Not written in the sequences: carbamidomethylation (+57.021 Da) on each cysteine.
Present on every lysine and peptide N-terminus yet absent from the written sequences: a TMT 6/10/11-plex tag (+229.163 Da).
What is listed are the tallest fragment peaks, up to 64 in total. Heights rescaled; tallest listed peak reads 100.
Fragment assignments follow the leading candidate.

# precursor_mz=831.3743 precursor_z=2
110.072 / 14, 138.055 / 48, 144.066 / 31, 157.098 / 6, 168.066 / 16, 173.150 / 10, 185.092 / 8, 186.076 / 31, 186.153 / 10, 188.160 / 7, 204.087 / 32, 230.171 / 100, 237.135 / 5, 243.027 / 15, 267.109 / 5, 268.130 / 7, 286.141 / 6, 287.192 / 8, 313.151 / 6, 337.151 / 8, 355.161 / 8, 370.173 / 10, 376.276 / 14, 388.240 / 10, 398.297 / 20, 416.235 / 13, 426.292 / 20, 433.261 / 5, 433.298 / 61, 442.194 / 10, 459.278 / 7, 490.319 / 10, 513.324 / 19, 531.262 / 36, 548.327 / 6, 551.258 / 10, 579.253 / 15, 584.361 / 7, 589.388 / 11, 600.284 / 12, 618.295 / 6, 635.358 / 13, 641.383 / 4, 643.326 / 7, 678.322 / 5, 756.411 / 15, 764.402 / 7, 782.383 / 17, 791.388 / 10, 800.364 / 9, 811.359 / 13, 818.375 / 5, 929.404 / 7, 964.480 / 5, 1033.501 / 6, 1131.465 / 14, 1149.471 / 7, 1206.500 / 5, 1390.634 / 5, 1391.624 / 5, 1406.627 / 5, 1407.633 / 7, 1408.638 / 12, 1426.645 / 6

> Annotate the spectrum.
cleaved tag at 230.171 | b1 at 287.192 | y1 at 376.276 | a2 at 388.240 | b2 at 416.235 | y2 at 433.298 | b3 at 531.262 | y3 at 548.327 | b4-H3PO4 at 600.284 | y4 at 635.358 | y5 at 764.402 | precursor-H3PO4 2+ at 782.383 | b6-H3PO4 at 800.364 | b7-H3PO4 at 929.404 | y7 at 964.480 | y8-H3PO4 at 1033.501

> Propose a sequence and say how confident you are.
{"GEDS(ph)AEESDGK": "99%"}

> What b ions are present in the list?
b1, b2 and b3.

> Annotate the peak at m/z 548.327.
m/z 548.327 is labelled y3, which refers to the last 3 residues (DGK), charge 1+.

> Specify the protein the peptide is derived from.
Interleukin enhancer-binding factor 3 (Ilf3, Q9Z1X4), residues 479 to 489.